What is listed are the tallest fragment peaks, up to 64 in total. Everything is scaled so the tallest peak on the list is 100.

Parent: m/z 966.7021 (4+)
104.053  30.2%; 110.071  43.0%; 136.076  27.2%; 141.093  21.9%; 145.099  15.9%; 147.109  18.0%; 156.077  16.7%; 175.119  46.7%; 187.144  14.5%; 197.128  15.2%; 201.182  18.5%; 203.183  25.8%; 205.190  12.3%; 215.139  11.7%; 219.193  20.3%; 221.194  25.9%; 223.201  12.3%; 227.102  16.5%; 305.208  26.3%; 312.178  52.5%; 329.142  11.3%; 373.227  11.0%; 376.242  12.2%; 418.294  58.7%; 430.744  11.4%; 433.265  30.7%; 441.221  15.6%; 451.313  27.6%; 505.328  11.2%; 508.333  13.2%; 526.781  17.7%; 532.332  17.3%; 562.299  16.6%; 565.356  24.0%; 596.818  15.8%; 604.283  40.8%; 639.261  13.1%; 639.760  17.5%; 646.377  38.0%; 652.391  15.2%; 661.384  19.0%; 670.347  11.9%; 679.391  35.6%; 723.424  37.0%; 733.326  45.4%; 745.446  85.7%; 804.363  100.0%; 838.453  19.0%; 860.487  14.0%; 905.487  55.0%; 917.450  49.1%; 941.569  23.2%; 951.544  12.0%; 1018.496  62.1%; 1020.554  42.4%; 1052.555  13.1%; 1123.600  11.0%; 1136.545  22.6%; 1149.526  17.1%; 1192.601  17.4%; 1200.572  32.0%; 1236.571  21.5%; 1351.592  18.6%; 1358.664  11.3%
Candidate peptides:
1. [iTRAQ8plex]-ISSSPEFASFVGIHDYDDQLDSMTLAEYEHR (confidence 99%)
PTMs: an iTRAQ 8-plex tag on the N-terminus
Protein: DUF885 domain-containing protein (C7M84_004121, A0A3R7MBE1)
Organism: Penaeus vannamei
Observed mass: 3862.779 Da
Residues whose order the peaks leave open: P5-E6, S9-D18
Identified fragments: 175.119 [y1]; 312.178 [y2]; 441.221 [y3]; 604.283 [y4]; 733.326 [y5]; 804.363 [y6]; 917.450 [y7]; 1018.496 [y8]; 1149.526 [y9]; 1236.571 [y10]; 1351.592 [y11]; 418.294 [b1]; 505.328 [b2]; 679.391 [b4]; 905.487 [b6]; 1052.555 [b7]; 1123.600 [b8]; 1136.545 [b18^2]; 1200.572 [b19^2]; 661.384 [b4-H2O]; 1192.601 [b9-H2O]; 187.144 [int. TL-CO]; 197.128 [int. TL-H2O]; 215.139 [int. TL]; 227.102 [int. PE]; 104.053 [imm. M]; 110.071 [imm. H]; 136.076 [imm. Y]

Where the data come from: The sample comes from Penaeus vannamei. The sample: material: hepatopancreas; treatment: white spot syndrome virus infection; time: 12 h post infection. Protease used: trypsin. What were the spectra measured on? Q Exactive HF.